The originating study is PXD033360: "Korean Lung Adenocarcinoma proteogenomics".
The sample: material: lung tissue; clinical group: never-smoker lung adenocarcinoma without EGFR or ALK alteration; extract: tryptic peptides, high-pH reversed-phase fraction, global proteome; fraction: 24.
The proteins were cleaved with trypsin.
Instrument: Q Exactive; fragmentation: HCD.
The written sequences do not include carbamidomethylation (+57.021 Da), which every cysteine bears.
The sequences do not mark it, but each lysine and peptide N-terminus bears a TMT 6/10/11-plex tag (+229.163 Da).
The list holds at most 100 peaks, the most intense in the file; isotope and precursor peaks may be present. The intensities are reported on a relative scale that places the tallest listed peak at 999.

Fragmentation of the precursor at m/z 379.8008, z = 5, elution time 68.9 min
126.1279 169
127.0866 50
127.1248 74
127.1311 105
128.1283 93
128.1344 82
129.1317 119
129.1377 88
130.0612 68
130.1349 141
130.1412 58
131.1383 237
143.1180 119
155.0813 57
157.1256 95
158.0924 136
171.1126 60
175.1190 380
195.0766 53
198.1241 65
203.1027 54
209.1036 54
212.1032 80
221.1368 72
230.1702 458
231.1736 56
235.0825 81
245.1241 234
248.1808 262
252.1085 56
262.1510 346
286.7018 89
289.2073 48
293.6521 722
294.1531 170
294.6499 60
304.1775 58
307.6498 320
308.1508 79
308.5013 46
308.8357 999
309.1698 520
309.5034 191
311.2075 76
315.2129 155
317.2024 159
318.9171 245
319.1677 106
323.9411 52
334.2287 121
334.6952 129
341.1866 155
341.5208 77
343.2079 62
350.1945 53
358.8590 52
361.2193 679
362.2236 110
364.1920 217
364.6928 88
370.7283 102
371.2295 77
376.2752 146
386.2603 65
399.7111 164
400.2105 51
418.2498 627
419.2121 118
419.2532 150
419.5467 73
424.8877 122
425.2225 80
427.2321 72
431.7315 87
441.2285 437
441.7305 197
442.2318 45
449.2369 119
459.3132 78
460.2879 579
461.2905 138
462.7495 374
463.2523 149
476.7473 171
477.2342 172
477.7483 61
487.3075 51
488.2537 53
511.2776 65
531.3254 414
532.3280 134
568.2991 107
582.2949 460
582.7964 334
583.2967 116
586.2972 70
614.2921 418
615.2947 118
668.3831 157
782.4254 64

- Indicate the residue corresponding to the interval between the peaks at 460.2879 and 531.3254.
  The match is alanine (A): gap 71.0375, residue mass 71.0371.

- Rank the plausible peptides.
  SCHLAM[Oxidation]APNHAVVSR - 90%

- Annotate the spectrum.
  361.2193 y3, 460.2879 y4, 230.1702 tag ion, 614.2921 b3, 531.3254 y5, 175.1190 y1, 262.1510 y2, 307.6498 b3++, 131.1383 reporter, 245.1241 y2-NH3, 364.1920 b4++, 477.2342 b2, 126.1279 reporter, 399.7111 b5++, 317.2024 b1, 668.3831 y6, 130.1349 reporter, 461.2905 y4 iso1, 158.0924 y1-NH3, 532.3280 y5 iso1, 334.6952 y6++, 129.1317 reporter, 449.2369 a2, 615.2947 b3 iso1, 362.2236 y3 iso1, 127.1311 reporter, 128.1283 reporter, 364.6928 b4++ iso1, 129.1377 reporter, 431.7315 y8-NH3++, 128.1344 reporter, 308.1508 b3++ iso1, 127.1248 reporter, 586.2972 a3, 782.4254 y7, 343.2079 y3-H2O, 130.1412 reporter, 231.1736 tag ion iso1, 400.2105 b5++ iso1, 289.2073 a1

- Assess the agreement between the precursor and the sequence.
  The error is +9.0 ppm, given a calculated m/z of 379.7974.

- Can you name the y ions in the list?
  y1, y2, y3, y4, y5, y6 and y7.